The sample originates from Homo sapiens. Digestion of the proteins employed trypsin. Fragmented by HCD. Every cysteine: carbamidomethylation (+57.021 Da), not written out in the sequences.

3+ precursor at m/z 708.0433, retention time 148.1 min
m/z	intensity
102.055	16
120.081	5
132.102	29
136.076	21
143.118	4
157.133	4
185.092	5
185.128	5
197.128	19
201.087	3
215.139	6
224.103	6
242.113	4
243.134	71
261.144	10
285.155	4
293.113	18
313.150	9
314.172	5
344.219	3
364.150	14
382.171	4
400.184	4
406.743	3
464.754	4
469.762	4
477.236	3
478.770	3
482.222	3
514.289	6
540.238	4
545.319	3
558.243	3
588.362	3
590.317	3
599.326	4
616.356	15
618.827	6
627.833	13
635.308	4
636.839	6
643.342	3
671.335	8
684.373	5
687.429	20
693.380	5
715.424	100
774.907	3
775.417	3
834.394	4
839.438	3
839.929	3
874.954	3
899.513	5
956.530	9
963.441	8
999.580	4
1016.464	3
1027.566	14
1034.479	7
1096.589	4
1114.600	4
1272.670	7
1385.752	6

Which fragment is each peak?
132.102  y1 +L
261.144  y2 +E
545.319  b5
616.356  b6 +A
715.424  b7 +V
406.743  b8++ +P
899.513  b9 +S
956.530  b10 +G
478.770  b10++
1027.566  b11 +A
514.289  b11++
1114.600  b12 +S
1272.670  b14 +TG
636.839  b14++
1385.752  b15 +I
693.380  b15++
774.907  b16++ +Y
839.438  b17++ +E
874.954  b18++ +A
243.134  y2-H2O
599.326  b6-NH3
469.762  b10-H2O++
1096.589  b12-H2O
627.833  b14-H2O++
684.373  b15-H2O++
143.118  a2
588.362  a6
687.429  a7
157.133  int(AL-CO)
185.092  int(PS)
185.128  int(AL)
197.128  int(VP)
201.087  int(EA)
224.103  int(PSG-H2O)
242.113  int(PSG)
293.113  int(YE)
313.150  int(PSGA)
314.172  int(EAL)
364.150  int(YEA)
400.184  int(PSGAS)
477.236  int(IYEA)
102.055  E immonium
120.081  F immonium
136.076  Y immonium

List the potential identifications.
GLFRAAVPSGASTGIYEALEL 0.99

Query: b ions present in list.
b5, b6, b7, b8, b9, b10, b11, b12, b14, b15, b16, b17 and b18.

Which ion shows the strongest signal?
You are looking at b7 at m/z 715.424, which corresponds to the first 7 residues (GLFRAAV), charge 1+.

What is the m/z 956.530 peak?
The ion at m/z 956.530 is b10, corresponding to the first 10 residues (GLFRAAVPSG), charge 1+.

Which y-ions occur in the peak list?
y1 and y2.